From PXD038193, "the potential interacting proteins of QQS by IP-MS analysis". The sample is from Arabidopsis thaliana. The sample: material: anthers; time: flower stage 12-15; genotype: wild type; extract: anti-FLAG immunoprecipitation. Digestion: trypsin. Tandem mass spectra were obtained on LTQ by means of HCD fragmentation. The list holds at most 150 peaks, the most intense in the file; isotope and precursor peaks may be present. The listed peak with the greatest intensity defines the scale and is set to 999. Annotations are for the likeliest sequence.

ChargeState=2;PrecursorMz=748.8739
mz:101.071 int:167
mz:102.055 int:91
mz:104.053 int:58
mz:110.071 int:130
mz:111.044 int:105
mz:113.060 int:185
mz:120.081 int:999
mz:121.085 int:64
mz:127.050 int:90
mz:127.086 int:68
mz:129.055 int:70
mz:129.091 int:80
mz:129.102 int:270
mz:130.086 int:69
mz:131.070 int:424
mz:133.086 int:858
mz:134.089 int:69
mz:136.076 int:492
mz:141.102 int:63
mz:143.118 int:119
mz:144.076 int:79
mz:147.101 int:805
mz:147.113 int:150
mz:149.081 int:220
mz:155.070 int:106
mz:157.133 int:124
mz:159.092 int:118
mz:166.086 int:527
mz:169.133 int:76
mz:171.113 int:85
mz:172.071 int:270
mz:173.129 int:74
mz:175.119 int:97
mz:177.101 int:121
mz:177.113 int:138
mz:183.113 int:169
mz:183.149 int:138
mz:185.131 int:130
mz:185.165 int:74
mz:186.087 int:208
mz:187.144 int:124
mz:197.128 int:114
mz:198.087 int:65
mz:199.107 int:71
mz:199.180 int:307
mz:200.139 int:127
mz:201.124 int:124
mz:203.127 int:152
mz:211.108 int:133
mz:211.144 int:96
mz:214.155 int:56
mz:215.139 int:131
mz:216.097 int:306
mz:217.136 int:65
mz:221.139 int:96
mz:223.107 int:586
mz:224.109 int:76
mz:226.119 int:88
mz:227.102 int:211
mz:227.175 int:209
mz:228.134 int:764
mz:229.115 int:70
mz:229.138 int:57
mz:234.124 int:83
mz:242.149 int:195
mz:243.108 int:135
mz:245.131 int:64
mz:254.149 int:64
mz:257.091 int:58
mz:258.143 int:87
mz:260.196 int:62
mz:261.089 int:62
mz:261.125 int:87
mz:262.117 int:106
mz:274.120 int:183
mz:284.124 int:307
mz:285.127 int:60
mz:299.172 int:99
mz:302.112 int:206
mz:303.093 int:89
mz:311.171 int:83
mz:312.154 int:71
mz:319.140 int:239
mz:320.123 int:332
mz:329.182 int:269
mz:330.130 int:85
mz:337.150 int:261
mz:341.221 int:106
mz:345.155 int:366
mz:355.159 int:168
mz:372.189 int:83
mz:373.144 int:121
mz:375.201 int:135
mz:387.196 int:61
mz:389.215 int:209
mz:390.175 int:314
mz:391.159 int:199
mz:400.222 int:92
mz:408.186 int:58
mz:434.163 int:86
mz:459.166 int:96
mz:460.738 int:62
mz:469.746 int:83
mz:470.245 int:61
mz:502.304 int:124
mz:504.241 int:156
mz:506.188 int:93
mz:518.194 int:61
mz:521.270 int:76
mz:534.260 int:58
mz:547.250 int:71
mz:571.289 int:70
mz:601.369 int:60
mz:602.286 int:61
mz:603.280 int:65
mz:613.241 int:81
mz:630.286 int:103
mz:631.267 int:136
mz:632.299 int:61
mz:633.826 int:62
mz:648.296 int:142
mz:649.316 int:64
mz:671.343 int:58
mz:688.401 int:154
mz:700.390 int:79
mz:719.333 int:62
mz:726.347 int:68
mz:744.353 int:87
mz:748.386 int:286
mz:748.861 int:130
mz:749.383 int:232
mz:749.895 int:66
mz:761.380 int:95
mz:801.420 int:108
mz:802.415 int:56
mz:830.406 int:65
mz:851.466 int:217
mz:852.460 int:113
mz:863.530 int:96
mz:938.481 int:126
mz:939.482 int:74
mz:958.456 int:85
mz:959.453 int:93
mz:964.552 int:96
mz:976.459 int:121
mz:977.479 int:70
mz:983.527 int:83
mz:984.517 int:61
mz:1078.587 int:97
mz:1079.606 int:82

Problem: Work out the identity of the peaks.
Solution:
Q immonium 101.071
F immonium 120.081
F immonium 13C 121.085
y1 166.086
a2 200.139
b2-NH3 211.108
y2 223.107
y2 13C 224.109
b2 228.134
b2 13C 229.138
int(ANG) 243.108
int(IAN) 299.172
int(LSQ-H2O) 311.171
y3-H2O 319.140
y3-NH3 320.123
int(LSQ) 329.182
y3 337.150
b3 375.201
y4-H2O 390.175
y4-NH3 391.159
y4 408.186
int(NFGD) 434.163
y5-NH3 504.241
y5 521.270
b5 547.250
b6-H2O 630.286
b6-NH3 631.267
y6-NH3 632.299
b6 648.296
y7-NH3 719.333
b7-NH3 744.353
b7 761.380
b8-H2O 830.406
b9-H2O 958.456
b9-H2O 13C 959.453

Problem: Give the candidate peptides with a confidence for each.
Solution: INFGDTLSQIANGF
Conf.: 99%

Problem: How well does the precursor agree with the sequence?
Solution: Expected m/z 748.8726; deviation +1.7 ppm.

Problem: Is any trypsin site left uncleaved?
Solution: No.

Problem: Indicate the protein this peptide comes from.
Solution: (thale cress) hypothetical protein (At1g52510, A0A178W824), residues 303 to 316; it is shared, with other genes numbering 2.

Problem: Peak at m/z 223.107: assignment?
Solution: You are looking at y2 at m/z 223.107, which corresponds to the last 2 residues (GF), charge 1+.